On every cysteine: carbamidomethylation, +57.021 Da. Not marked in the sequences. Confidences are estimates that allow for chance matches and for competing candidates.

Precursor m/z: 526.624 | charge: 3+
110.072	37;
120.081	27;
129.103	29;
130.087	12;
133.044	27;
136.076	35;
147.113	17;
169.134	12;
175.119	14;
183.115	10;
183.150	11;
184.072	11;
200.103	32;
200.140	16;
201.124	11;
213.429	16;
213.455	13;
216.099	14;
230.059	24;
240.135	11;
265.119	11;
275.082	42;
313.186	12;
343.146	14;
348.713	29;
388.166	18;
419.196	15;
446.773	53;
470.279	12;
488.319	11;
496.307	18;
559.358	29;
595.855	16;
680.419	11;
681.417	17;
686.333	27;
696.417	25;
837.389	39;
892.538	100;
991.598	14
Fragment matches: 110.07 = immonium H, 133.04 = a1, 175.12 = y1, 200.10 = AQ internal, 275.08 = b2, 313.19 = LAQ internal, 348.71 = y6++, 388.17 = b3, 446.77 = y8++, 488.32 = y4, 496.31 = y9++, 559.36 = y5, 595.86 = y11++, 686.33 = b6, 696.42 = y6, 892.54 = y8
Possible peptides:
- CNLAQVPVHAVITR [confident]
Modified residues: only the fixed ones; Elemental formula: C68H116N22O19S; Matched intensity: 55%; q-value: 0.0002; From protein: Serotransferrin (tfa, B8JL43); Position in protein: 577-590; Neutral mass: 1576.850 Da; Residues whose order the peaks leave open: C1-N2, A4-Q5, P7-V8, V11-T13

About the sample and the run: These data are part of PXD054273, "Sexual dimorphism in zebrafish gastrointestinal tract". organism=Danio rerio. Conditions of this sample: material: gastrointestinal tract. The digestion used trypsin. The instrument was Q Exactive HF, and the fragmentation method was HCD.